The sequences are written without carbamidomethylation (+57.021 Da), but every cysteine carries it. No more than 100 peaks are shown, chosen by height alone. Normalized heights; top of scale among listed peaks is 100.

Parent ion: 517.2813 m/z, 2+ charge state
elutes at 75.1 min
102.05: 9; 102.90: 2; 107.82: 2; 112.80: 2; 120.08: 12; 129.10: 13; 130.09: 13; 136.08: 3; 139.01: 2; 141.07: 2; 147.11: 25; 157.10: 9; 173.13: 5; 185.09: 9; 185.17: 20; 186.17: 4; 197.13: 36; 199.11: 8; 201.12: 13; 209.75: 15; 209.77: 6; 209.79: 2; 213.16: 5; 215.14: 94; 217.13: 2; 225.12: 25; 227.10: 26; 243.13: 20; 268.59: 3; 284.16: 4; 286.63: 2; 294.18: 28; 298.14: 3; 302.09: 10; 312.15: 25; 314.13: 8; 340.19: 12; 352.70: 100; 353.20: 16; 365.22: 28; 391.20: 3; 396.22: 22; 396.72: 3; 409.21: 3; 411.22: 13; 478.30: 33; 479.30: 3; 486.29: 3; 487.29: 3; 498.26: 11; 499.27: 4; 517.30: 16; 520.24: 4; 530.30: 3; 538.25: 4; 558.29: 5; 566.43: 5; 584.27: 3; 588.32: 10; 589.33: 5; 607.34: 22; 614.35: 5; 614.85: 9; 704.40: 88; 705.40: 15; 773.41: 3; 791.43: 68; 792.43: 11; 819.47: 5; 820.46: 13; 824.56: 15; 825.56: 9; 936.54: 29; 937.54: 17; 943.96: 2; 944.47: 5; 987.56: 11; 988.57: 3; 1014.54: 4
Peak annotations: y1+ = 147.11 | y2+ = 294.18 | y3+ = 365.22 | y4+ = 478.30 | y5+ = 607.34 | y6+ = 704.40 | y6++ = 352.70 | y7+ = 791.43 | y7++ = 396.22 | b2+ = 243.13 | y1-H2O+ = 129.10 | y1-NH3+ = 130.09 | b2-H2O+ = 225.12 | b3-H2O+ = 312.15 | b4-H2O+ = 409.21 | b5-H2O+ = 538.25 | a1+ = 102.05 | a2+ = 215.14 | int(SP-CO) = 157.10 | int(LS-CO) = 173.13 | int(SP) = 185.09 | int(PE-CO) = 199.11 | int(LS) = 201.12 | int(PE) = 227.10 | int(SPE) = 314.13 | int(PEL) = 340.19 | int(PELA) = 411.22 | int(PELAF) = 558.29 | immonium F = 120.08 | y6++ M+1 = 353.20 | y7++ M+1 = 396.72 | y6+ M+1 = 705.40
Likeliest peptide: ELSPELAFK [very strong, 99%]
Elemental formula: C48H76N10O15 | Mass error: -1.1 ppm | Matched intensity: 69% | Source protein: Phosphoglucosamine mutase (glmM, A0A3Q8CT85) | Residues: 16-24 | Observed mass: 1032.548 Da

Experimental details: Sample details: organism: Liquorilactobacillus hordei; strain: TMW 1.1822; material: whole culture cells; treatment: none (single culture); time: 10 hour; medium: water kefir medium. Digest: trypsin. Instrument: Q Exactive HF (fragmentation by HCD).